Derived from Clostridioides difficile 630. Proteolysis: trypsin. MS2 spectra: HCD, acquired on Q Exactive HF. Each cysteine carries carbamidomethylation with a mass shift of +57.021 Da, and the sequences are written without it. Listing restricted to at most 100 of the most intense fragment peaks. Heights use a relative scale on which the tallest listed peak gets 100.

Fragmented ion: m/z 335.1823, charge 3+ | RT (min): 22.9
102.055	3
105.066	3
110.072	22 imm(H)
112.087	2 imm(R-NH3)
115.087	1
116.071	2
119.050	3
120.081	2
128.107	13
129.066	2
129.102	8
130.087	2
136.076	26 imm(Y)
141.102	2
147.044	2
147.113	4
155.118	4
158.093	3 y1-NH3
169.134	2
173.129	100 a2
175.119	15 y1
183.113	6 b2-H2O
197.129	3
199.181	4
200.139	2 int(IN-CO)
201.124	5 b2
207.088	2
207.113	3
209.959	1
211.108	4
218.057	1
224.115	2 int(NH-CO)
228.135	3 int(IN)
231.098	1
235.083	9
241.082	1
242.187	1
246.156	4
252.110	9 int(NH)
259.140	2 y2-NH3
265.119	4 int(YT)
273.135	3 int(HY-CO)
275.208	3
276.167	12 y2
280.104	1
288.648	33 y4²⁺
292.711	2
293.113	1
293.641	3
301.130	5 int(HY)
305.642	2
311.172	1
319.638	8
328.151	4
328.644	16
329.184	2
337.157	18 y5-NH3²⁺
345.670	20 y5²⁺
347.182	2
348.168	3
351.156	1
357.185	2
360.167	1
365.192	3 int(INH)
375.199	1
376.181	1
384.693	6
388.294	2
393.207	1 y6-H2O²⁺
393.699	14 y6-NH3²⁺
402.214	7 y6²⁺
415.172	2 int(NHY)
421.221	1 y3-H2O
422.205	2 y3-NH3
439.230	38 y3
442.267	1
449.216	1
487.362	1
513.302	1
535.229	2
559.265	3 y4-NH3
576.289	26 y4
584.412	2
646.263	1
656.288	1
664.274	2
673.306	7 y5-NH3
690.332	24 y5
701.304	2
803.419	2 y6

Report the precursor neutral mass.
1002.525 Da, which is the difference m/z − 1.00728 multiplied by 3.

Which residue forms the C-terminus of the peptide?
Arginine, R.

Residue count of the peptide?
8 residues long.

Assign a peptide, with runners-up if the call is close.
SIINHYTR
Posterior probability: 0.99

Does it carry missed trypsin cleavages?
None present.

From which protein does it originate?
Lon protease (lon, Q180E4), residues 537 to 544.

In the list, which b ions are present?
b2.

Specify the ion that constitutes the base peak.
Ion a2 is the peak at m/z 173.129: the first 2 residues (SI), charge 1+, minus CO.